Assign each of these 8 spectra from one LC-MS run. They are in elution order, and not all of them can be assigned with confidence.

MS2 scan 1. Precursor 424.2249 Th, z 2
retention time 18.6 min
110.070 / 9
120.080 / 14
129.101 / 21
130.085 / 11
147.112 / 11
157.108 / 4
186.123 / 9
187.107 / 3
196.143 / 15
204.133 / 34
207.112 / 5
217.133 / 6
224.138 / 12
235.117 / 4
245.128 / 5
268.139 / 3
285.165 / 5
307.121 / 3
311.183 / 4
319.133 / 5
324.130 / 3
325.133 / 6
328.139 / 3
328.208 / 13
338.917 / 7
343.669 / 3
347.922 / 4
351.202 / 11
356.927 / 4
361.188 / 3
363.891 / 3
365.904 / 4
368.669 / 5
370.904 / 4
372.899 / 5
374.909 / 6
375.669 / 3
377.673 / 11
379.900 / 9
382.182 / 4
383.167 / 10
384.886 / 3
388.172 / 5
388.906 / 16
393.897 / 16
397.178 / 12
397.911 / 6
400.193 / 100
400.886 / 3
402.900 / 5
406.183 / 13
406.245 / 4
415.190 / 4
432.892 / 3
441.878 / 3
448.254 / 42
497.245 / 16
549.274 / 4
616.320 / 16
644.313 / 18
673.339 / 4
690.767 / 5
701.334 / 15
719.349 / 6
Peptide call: RQDPFGK, good
Precursor error: +0.5 ppm
Matched intensity: 57%
Cleavages seen: 5 of 6
Order not fixed by the main ion series: R1-Q2
Labelled peaks:
120.080: imm. F
129.101: y(1)-H2O
130.085: y(1)-NH3
147.112: y(1)
186.123: y(2)-H2O
187.107: y(2)-NH3
204.133: y(2)
217.133: internal-PF-CO
245.128: internal-PF
268.139: b(2)-NH3
285.165: b(2)
351.202: y(3)
382.182: b(3)-H2O
383.167: b(3)-NH3
400.193: b(3)
448.254: y(4)
497.245: b(4)
616.320: a(5)
644.313: b(5)
673.339: a(6)
701.334: b(6)

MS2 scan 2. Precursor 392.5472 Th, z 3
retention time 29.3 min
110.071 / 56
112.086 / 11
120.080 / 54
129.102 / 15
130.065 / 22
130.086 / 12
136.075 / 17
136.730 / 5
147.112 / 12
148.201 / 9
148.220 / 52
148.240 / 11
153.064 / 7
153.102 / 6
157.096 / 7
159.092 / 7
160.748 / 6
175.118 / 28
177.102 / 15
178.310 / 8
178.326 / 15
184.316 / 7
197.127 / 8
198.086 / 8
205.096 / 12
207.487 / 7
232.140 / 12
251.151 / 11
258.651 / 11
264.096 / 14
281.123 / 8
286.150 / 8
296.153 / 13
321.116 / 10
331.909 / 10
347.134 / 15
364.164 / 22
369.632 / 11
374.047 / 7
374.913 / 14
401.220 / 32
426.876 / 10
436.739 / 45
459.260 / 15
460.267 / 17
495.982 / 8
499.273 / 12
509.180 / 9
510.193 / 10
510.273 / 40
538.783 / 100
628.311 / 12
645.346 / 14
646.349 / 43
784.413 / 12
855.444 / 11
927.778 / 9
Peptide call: VGFAGVEGQRR, firm
Precursor error: -0.8 ppm
Matched intensity: 45%
Cleavages seen: 7 of 10
Order not fixed by the main ion series: G5-V6, G8-R10
Labelled peaks:
112.086: imm. R-NH3
120.080: imm. F
129.102: a(2)
157.096: b(2)
175.118: y(1)
177.102: internal-GF-CO
205.096: internal-GF
258.651: y(4)++
286.150: b(3)-H2O
401.220: y(7)++
436.739: y(8)++
499.273: y(4)-NH3
510.273: y(9)++
538.783: y(10)++
628.311: y(5)-NH3
645.346: y(5)
784.413: y(7)-NH3
855.444: y(8)-NH3

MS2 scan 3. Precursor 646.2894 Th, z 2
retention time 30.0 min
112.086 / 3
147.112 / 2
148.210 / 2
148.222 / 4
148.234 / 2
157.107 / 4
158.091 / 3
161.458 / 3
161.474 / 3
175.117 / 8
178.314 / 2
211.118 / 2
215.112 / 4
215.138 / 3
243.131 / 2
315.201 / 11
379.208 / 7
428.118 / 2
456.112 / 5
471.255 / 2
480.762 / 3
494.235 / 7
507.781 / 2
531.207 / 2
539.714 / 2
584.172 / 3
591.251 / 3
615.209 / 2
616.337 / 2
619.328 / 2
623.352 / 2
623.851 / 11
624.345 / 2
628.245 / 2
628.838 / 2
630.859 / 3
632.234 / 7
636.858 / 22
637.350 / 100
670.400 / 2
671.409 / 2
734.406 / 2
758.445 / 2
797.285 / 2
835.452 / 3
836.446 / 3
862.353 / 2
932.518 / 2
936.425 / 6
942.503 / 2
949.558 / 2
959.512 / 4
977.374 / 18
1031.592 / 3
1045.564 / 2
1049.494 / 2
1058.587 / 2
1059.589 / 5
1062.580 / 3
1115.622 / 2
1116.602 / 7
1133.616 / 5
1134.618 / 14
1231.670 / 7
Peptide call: C(+125.05)RNEAYDPAK, speculative
Labelled peaks:
112.086: imm. R-NH3
147.112: y(1)
315.201: y(3)
628.245: b(4)
862.353: b(6)
977.374: b(7)

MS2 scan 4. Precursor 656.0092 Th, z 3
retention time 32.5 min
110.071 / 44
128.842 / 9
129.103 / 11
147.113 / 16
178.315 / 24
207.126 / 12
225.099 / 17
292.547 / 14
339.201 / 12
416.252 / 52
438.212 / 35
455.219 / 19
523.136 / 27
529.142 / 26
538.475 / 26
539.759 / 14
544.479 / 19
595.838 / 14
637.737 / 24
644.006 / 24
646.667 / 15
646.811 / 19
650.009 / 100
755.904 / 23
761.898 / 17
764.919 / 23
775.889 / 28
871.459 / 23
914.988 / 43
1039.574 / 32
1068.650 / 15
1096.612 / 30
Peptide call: HSNVPTPHGPGTATPVPTAK, good
Precursor error: -0.5 ppm
Matched intensity: 62%
Cleavages seen: 7 of 19
Order not fixed by the main ion series: N3-V4, P5-H8, P10-V16, P17-A19
Labelled peaks:
110.071: imm. H
129.103: y(1)-H2O
147.113: y(1)
225.099: b(2)
416.252: y(4)
438.212: b(4)
455.219: b(9)-H2O++
650.009: precursor-H2O+++
755.904: y(16)-H2O++
764.919: y(16)++
775.889: b(16)++
871.459: y(18)++
914.988: y(19)++
1039.574: y(11)
1096.612: y(12)

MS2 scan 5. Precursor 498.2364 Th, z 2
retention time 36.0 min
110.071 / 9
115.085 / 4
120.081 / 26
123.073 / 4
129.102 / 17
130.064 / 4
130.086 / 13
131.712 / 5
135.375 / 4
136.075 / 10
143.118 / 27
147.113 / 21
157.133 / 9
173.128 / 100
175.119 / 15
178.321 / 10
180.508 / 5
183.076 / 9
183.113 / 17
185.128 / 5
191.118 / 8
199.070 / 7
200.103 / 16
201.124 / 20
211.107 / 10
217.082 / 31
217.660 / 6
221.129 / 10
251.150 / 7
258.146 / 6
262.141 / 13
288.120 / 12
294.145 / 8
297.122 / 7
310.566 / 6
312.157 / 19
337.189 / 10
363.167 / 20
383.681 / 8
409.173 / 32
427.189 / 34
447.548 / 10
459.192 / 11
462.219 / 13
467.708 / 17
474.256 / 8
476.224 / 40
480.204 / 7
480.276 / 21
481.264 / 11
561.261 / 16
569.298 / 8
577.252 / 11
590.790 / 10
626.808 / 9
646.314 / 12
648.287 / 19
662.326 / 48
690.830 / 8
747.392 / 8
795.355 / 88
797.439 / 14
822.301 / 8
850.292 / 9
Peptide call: SIFADAEDK, good
Precursor error: -2.5 ppm
Matched intensity: 35%
Cleavages seen: 6 of 8
Order not fixed by the main ion series: S1-I2, A6-E7
Labelled peaks:
120.081: imm. F
129.102: y(1)-H2O
130.086: y(1)-NH3
147.113: y(1)
173.128: a(2)
183.113: b(2)-H2O
201.124: b(2)
262.141: y(2)
462.219: y(4)
577.252: y(5)
648.287: y(6)
795.355: y(7)

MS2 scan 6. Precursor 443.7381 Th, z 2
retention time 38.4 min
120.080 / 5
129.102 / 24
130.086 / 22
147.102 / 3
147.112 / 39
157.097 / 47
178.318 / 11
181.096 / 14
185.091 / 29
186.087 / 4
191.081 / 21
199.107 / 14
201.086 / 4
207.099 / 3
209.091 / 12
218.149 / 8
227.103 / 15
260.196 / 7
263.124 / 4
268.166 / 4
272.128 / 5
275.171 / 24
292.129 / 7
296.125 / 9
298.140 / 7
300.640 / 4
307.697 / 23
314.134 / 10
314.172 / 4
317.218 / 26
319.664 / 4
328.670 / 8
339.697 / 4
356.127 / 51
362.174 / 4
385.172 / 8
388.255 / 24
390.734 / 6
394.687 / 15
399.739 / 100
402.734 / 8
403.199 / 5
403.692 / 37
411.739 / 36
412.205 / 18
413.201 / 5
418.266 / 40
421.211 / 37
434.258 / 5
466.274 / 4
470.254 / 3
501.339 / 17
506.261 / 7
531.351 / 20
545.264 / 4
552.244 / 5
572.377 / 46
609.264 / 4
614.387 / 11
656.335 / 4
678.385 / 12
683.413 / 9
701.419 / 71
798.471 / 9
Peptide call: no confident match

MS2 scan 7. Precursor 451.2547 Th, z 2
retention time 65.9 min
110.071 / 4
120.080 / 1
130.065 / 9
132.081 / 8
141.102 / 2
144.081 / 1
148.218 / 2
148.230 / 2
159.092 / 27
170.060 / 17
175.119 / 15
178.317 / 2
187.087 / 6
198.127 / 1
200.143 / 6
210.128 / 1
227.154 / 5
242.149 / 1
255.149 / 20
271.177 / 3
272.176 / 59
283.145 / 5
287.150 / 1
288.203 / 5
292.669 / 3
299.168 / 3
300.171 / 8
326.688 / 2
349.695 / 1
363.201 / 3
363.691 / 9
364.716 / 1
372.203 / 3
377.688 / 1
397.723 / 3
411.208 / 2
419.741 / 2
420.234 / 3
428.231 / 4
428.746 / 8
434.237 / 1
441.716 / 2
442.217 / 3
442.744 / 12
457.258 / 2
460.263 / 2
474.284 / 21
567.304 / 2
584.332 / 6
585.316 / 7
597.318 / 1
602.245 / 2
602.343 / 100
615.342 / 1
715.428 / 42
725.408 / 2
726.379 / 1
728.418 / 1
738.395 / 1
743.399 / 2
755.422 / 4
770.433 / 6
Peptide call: unidentified

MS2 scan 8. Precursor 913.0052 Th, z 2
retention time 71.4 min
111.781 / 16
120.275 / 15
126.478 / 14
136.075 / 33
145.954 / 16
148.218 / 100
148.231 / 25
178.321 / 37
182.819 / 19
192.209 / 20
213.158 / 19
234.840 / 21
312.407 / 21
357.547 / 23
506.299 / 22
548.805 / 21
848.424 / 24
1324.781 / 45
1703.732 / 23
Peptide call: no confident match

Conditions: Species listed for the study: Yarrowia lipolytica and Rhodotorula toruloides. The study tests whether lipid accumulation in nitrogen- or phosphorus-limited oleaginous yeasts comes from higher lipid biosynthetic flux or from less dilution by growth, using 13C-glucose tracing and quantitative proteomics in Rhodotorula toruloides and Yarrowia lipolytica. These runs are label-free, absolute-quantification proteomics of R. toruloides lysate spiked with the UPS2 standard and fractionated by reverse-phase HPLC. Recorded for this sample: strain: IFO0880; material: cells; method: label-free data-dependent acquisition, Orbitrap Fusion Lumos. For digestion, trypsin was used. Spectra were acquired by HCD fragmentation.